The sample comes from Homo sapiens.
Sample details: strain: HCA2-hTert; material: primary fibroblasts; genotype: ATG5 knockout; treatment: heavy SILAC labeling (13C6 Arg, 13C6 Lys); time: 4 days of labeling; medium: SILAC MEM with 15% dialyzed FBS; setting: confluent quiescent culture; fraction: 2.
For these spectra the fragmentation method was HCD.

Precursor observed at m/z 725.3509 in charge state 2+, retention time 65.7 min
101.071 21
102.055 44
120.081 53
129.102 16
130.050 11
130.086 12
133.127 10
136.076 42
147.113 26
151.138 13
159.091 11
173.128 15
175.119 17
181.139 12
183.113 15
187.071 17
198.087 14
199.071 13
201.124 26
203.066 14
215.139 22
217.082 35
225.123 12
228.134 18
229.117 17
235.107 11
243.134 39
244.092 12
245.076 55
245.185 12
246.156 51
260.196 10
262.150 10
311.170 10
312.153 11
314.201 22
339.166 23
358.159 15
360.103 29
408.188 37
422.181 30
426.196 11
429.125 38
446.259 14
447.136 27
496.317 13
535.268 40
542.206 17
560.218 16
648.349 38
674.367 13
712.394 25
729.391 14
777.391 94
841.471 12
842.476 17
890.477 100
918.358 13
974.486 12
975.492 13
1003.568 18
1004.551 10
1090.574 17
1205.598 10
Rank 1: DEDSLIEIIC[Carbamidomethyl]SR, 0.99
Modified residues: carbamidomethylation on C10
Formula: C59H100N16O24S
Precursor mass error: +3.8 ppm
Intensity explained: 51%
Bonds covered: 10 of 11
Fragment assignments: [(175.119, "y1 +R"), (262.150, "y2 +S"), (422.181, "y3 +C[Carbamidomethyl]"), (535.268, "y4 +I"), (648.349, "y5 +I"), (777.391, "y6 +E"), (890.477, "y7 +I"), (1003.568, "y8 +L"), (245.076, "b2 +DE"), (360.103, "b3 +D"), (447.136, "b4 +S"), (560.218, "b5 +L"), (429.125, "b4-18"), (542.206, "b5-18"), (217.082, "a2"), (173.128, "int. SL-28"), (183.113, "int. SL-18"), (201.124, "int. SL"), (203.066, "int. DS"), (215.139, "int. IE-28"), (225.123, "int. IE-18"), (243.134, "int. IE"), (102.055, "immonium E")]